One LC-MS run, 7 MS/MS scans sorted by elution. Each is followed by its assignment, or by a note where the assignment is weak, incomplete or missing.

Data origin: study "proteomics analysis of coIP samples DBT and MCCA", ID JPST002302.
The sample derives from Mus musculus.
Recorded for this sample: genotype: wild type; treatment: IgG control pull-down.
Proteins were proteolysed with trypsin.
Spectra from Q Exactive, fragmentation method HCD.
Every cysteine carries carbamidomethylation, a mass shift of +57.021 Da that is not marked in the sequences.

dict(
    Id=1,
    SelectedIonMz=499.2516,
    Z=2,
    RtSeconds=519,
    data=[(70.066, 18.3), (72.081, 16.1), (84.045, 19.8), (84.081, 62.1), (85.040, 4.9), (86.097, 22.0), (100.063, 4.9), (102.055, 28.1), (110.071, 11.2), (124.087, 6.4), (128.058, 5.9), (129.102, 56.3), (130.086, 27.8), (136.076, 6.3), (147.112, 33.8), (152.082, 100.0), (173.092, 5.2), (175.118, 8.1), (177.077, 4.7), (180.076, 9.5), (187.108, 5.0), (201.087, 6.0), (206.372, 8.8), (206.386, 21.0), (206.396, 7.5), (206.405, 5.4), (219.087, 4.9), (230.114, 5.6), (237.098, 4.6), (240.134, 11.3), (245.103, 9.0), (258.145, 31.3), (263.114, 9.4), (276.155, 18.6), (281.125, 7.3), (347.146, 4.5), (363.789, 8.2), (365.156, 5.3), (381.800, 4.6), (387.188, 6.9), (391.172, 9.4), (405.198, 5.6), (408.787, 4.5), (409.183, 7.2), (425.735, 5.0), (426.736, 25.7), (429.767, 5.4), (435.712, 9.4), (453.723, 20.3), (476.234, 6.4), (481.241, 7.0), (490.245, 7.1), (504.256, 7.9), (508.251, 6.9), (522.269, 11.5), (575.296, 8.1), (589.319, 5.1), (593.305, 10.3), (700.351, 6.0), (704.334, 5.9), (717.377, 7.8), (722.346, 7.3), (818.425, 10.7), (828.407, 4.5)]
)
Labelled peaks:
m/z 147.112: y1 +K
m/z 276.155: y2 +E
m/z 405.198: y3 +E
m/z 476.234: y4 +A
m/z 589.319: y5 +L
m/z 717.377: y6 +Q
m/z 818.425: y7 +T
m/z 180.076: b1 +(ac)-H
m/z 281.125: b2 +T
m/z 409.183: b3 +Q
m/z 522.269: b4 +L
m/z 593.305: b5 +A
m/z 722.346: b6 +E
m/z 129.102: y1-H2O
m/z 130.086: y1-NH3
m/z 258.145: y2-H2O
m/z 387.188: y3-H2O
m/z 700.351: y6-NH3
m/z 263.114: b2-H2O
m/z 391.172: b3-H2O
m/z 504.256: b4-H2O
m/z 575.296: b5-H2O
m/z 704.334: b6-H2O
m/z 152.082: a1
m/z 490.245: p-H2O(2+)
m/z 173.092: internal-AE-CO
m/z 201.087: internal-AE
m/z 230.114: internal-TQ
m/z 84.045: imm. E-H2O
m/z 84.081: imm. K-NH3
m/z 86.097: imm. L/I
m/z 102.055: imm. E
m/z 110.071: imm. H
Top hit: (ac)-HTQLAEEK
Certainty: probable
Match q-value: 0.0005
Source protein: Myosin-11 (Myh11, O08638)
Organism: Mus musculus

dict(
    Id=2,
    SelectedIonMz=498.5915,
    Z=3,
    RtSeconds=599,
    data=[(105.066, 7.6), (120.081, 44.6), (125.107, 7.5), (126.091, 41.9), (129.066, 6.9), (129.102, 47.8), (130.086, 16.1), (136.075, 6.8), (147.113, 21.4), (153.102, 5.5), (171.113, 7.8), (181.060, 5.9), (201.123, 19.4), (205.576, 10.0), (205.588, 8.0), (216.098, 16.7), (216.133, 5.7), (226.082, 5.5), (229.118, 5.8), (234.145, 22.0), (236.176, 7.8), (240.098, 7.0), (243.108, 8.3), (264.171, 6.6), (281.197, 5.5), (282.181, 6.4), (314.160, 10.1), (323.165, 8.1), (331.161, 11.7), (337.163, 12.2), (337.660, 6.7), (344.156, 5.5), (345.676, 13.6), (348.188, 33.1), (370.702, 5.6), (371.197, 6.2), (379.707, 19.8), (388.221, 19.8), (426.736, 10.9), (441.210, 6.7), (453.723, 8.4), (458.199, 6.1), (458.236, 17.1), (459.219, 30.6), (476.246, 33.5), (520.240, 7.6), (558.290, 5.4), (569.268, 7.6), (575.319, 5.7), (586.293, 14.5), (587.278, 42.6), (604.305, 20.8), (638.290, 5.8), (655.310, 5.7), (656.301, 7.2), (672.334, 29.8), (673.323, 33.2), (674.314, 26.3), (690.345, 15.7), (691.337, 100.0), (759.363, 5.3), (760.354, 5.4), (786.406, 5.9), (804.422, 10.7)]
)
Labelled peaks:
m/z 147.113: y1 +K
m/z 234.145: y2 +S
m/z 348.188: y3 +N
m/z 476.246: y4 +Q
m/z 604.305: y5 +Q
m/z 691.337: y6 +S
m/z 804.422: y7 +I
m/z 171.113: b1 +(ac)-K
m/z 575.319: b4 +KEF
m/z 690.345: b5 +D
m/z 345.676: b5(2+)
m/z 129.102: y1-H2O
m/z 130.086: y1-NH3
m/z 216.133: y2-H2O
m/z 331.161: y3-NH3
m/z 458.236: y4-H2O
m/z 459.219: y4-NH3
m/z 586.293: y5-H2O
m/z 587.278: y5-NH3
m/z 674.314: y6-NH3
m/z 337.660: y6-NH3(2+)
m/z 281.197: b2-H2O
m/z 282.181: b2-NH3
m/z 558.290: b4-NH3
m/z 672.334: b5-H2O
m/z 673.323: b5-NH3
m/z 337.163: b5-NH3(2+)
m/z 786.406: b6-NH3
m/z 201.123: internal-IS
m/z 216.098: internal-SQ
m/z 229.118: internal-DI
m/z 243.108: internal-QN
m/z 344.156: internal-SQQ
m/z 458.199: internal-SQQN
m/z 520.240: internal-KEFD
m/z 120.081: imm. F
Top hit: (ac)-KKEFDISQQNSK
Certainty: probable
Source protein: Myosin-6 (Myh6, Q02566)
Organism: Mus musculus

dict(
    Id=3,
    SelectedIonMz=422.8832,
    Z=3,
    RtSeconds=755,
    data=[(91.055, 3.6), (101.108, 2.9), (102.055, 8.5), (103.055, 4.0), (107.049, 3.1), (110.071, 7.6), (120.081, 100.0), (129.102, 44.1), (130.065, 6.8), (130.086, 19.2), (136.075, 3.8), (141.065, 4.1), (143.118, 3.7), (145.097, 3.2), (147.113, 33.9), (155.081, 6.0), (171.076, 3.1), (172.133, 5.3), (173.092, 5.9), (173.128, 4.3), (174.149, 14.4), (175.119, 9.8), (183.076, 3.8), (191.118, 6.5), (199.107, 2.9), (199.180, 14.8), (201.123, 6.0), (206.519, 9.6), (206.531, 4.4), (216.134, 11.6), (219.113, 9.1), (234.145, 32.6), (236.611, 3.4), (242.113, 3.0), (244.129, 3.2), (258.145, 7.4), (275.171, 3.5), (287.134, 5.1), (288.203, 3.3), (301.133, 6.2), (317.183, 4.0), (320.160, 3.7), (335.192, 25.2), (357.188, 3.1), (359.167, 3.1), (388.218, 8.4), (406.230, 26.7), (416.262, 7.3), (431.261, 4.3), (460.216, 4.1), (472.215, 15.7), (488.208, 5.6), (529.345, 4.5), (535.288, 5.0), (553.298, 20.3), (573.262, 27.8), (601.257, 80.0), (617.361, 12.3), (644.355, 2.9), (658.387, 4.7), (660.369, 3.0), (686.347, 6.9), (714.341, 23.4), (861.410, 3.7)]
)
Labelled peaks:
m/z 147.113: y1 +K
m/z 234.145: y2 +S
m/z 335.192: y3 +T
m/z 406.230: y4 +A
m/z 553.298: y5 +F
m/z 357.188: b3 +(ac)-ASR
m/z 472.215: b4 +D
m/z 236.611: b4(2+)
m/z 601.257: b5 +E
m/z 301.133: b5(2+)
m/z 714.341: b6 +I
m/z 861.410: b7 +F
m/z 129.102: y1-H2O
m/z 130.086: y1-NH3
m/z 216.134: y2-H2O
m/z 317.183: y3-H2O
m/z 388.218: y4-H2O
m/z 535.288: y5-H2O
m/z 183.076: b2-H2O
m/z 173.092: a2
m/z 573.262: a5
m/z 686.347: a6
m/z 191.118: internal-FA-CO
m/z 219.113: internal-FA
m/z 320.160: internal-FAT
m/z 359.167: internal-SRD
m/z 488.208: internal-SRDE
m/z 101.108: imm. K
m/z 102.055: imm. E
m/z 120.081: imm. F
Top hit: (ac)-ASRDEIFATSK
Certainty: probable
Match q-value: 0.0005
Source protein: Myosin-11 (Myh11, O08638)
Organism: Mus musculus

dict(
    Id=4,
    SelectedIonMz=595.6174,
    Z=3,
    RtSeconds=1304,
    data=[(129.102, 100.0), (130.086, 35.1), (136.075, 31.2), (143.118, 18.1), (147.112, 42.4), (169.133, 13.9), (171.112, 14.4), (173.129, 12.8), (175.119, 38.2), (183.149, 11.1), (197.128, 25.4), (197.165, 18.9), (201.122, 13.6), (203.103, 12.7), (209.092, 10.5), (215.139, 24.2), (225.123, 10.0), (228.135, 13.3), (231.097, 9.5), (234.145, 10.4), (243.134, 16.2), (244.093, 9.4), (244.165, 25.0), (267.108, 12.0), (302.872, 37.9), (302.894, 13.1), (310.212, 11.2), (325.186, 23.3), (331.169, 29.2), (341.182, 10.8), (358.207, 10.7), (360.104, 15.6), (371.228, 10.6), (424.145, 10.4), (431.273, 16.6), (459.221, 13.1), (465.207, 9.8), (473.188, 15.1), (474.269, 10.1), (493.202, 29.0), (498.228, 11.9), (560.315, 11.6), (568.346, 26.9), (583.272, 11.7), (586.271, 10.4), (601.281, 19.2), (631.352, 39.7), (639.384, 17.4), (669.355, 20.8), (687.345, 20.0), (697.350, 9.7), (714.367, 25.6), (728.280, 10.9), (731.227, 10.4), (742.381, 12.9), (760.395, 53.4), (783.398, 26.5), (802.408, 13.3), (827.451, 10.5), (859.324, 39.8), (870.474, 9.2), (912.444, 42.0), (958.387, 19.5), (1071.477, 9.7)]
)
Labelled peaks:
m/z 147.112: y1 +K
m/z 234.145: y2 +S
m/z 728.280: y6
m/z 859.324: y7 +M
m/z 958.387: y8 +V
m/z 1071.477: y9 +L
m/z 371.228: b3 +KLE
m/z 601.281: b5 +DD
m/z 714.367: b6 +I
m/z 827.451: b7 +L
m/z 129.102: y1-H2O
m/z 130.086: y1-NH3
m/z 459.221: y4-NH3
m/z 583.272: b5-H2O
m/z 360.104: internal-EDD
m/z 473.188: internal-LEDD
Top hit: KLEDDILVMDDQNSK plus a sodium ion in place of a proton (+21.982 Da), site not determined
Certainty: probable
Source protein: Myosin-11 (Myh11, O08638)
Organism: Mus musculus

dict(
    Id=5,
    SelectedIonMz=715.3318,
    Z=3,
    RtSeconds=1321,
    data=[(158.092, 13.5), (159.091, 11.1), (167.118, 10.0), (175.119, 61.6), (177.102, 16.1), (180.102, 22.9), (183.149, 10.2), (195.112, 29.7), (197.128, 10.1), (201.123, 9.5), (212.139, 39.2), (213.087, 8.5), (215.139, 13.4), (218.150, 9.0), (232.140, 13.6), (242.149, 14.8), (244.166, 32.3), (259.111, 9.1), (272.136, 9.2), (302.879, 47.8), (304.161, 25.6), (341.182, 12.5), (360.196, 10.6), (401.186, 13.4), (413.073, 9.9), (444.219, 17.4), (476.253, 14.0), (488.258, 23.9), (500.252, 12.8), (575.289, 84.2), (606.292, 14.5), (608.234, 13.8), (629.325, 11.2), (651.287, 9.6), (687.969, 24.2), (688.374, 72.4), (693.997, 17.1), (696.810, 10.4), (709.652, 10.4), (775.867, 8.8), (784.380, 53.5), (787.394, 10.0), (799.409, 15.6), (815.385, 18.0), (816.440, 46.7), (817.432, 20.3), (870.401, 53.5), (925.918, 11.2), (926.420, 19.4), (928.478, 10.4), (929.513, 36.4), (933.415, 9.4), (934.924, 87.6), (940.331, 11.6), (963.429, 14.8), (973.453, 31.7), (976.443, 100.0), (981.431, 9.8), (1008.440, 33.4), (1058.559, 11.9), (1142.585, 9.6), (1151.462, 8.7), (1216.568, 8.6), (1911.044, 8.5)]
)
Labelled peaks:
m/z 175.119: y1 +R
m/z 360.196: y3 +AN
m/z 488.258: y4 +Q
m/z 575.289: y5 +S
m/z 688.374: y6 +L
m/z 929.513: y8 +IQ
m/z 606.292: y10(2+) +ME(na)
m/z 784.380: y13(2+) +LNE
m/z 870.401: y15(2+) +GD
m/z 934.924: y16(2+) +E
m/z 1008.440: y17(2+) +M(ox)
m/z 608.234: b10(2+)
m/z 158.092: y1-NH3
m/z 272.136: y2-NH3
m/z 799.409: y7-NH3
m/z 775.867: y13-NH3(2+)
m/z 925.918: y16-H2O(2+)
m/z 976.443: y17-CH4SO(2+)
m/z 212.139: b2-CH4SO
m/z 259.111: b2-NH3
m/z 341.182: b3-CH4SO
m/z 1151.462: b10-CH4SO
m/z 693.997: p-CH4SO(3+)
m/z 709.652: p-NH3(3+)
m/z 201.123: internal-LS
m/z 242.149: internal-IQ
m/z 926.420: y16-H2O(2+) iso1
Top hit: KM(ox)EGDLNEMEIQLSQANR with a sodium ion in place of a proton (+21.982 Da); the site is not settled
Certainty: probable

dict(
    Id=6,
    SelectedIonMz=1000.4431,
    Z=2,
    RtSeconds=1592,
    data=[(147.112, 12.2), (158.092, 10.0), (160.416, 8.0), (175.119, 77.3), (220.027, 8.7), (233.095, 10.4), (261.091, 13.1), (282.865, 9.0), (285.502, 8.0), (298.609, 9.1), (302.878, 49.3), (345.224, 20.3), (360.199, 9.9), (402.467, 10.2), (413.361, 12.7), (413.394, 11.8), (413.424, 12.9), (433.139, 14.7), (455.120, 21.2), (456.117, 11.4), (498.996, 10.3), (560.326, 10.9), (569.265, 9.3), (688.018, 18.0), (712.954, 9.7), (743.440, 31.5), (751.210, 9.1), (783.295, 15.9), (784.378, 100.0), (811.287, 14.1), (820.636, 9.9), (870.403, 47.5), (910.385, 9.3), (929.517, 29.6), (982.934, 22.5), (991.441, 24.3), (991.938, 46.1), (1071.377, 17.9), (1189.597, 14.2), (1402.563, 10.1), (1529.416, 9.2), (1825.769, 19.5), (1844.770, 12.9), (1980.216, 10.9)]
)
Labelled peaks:
m/z 175.119: y1 +R
m/z 360.199: y3 +AN
m/z 929.517: y8
m/z 1189.597: y10 +ME
m/z 870.403: y15(2+)
m/z 261.091: b2 +ME
m/z 455.120: b4 +GD(na)
m/z 811.287: b7 +LNE
m/z 1071.377: b9 +ME
m/z 1825.769: b16
m/z 158.092: y1-NH3
m/z 233.095: a2
m/z 783.295: a7
m/z 991.441: p-H2O(2+)
m/z 991.938: p-NH3(2+)
Top hit: MEGDLNEMEIQLSQANR plus a sodium ion in place of a proton (+21.982 Da), site not determined
Certainty: possible

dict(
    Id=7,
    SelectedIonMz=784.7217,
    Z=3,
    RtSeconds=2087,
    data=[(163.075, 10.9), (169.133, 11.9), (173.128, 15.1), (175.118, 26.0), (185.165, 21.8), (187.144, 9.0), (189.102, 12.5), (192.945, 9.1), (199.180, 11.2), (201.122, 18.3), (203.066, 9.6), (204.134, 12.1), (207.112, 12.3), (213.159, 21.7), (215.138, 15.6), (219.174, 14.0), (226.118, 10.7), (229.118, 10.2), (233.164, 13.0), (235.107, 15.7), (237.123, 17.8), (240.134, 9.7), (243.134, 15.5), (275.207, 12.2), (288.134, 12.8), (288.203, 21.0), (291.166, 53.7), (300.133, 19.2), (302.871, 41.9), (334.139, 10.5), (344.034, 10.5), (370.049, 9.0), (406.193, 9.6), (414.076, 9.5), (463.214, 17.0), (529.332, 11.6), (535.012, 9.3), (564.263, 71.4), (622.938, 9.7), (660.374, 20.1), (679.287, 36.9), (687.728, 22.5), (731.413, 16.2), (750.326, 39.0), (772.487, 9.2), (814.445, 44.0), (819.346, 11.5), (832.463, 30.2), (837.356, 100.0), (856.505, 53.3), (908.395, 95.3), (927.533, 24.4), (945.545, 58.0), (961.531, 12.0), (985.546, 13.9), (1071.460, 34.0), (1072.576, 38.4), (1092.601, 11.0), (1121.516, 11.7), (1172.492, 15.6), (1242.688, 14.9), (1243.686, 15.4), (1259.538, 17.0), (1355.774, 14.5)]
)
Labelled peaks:
m/z 204.134: y2 +GK
m/z 291.166: y3 +S
m/z 406.193: y4 +D
m/z 463.214: y5 +G
m/z 564.263: y6 +T
m/z 679.287: y7 +D
m/z 750.326: y8 +A
m/z 837.356: y9 +S
m/z 908.395: y10 +A
m/z 1071.460: y11 +Y
m/z 1259.538: y13 +ST
m/z 529.332: b5
m/z 660.374: b6 +M
m/z 731.413: b7 +A
m/z 832.463: b8 +T
m/z 945.545: b9 +L
m/z 1092.601: b10 +F
m/z 819.346: y9-H2O
m/z 814.445: b8-H2O
m/z 927.533: b9-H2O
m/z 173.128: internal-SL-CO
m/z 187.144: internal-TL-CO
m/z 201.122: internal-SL
m/z 203.066: internal-DS
m/z 207.112: internal-FS-CO
m/z 215.138: internal-TL
m/z 235.107: internal-FS
Top hit: SSLKLMATLFSTYASADTGDSGK with an M+1 precursor
Certainty: confident
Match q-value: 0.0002
Source protein: Myosin-6 (Myh6, Q02566)
Organism: Mus musculus